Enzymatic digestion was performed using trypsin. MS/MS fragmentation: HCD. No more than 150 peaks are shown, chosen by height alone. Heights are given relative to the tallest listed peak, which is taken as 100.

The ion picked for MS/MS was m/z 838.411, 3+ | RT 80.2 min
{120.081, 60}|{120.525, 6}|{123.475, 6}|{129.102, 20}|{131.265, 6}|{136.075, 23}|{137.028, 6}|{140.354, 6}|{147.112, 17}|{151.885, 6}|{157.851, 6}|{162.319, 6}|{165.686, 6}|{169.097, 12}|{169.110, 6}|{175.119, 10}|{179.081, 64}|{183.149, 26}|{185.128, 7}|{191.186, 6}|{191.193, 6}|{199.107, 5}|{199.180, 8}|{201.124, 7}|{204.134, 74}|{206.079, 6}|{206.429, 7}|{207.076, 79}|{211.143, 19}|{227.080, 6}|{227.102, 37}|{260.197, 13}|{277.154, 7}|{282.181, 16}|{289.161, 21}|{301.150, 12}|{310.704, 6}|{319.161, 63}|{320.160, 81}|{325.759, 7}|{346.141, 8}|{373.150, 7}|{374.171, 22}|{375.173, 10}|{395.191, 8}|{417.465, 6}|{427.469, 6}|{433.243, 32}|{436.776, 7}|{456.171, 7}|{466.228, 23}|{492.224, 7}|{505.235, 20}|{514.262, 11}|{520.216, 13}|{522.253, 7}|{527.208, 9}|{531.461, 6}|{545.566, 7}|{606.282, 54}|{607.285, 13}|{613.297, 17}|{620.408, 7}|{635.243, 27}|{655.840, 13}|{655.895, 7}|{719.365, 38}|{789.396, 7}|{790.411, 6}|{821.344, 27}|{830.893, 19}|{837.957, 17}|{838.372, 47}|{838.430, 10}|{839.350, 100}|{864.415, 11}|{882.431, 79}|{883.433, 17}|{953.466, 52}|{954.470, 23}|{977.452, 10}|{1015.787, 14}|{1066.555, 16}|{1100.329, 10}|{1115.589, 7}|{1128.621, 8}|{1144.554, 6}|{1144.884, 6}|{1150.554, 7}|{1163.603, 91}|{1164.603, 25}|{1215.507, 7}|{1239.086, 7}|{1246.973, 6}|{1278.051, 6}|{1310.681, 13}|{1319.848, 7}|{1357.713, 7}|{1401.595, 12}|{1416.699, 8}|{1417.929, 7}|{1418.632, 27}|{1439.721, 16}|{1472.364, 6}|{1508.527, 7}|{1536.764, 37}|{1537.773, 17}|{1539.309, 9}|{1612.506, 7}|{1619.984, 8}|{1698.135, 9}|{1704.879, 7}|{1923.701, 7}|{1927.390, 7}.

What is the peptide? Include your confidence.
(+43.01)-YILSDSSPAPEFPLAYLTSENR
Reliability: firm
Not ruled out: nothing close

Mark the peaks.
mz,ion
1163.603,y10
320.160,b2
207.076,b1
882.431,y7
179.081,a1
120.081,F immonium
606.282,y5
953.466,y8
719.365,y6
1536.764,y13
227.102,int. PE
433.243,b3
183.149,int. PL-CO
1164.603,y10 isotope
136.075,Y immonium
954.470,y8 isotope
374.171,int. PEF
289.161,y2
505.235,y4
211.143,int. PL
1537.773,y13 isotope
883.433,y7 isotope
282.181,int. PLA
1066.555,y9
1439.721,y12
1310.681,y11
655.840,y11^2
607.285,y5 isotope
169.097,int. PA
864.415,y7-H2O
977.452,b9
175.119,y1
375.173,int. PEF isotope
395.191,int. PAPE
185.128,int. LA
201.124,int. LS
277.154,int. YL
199.107,int. PE-CO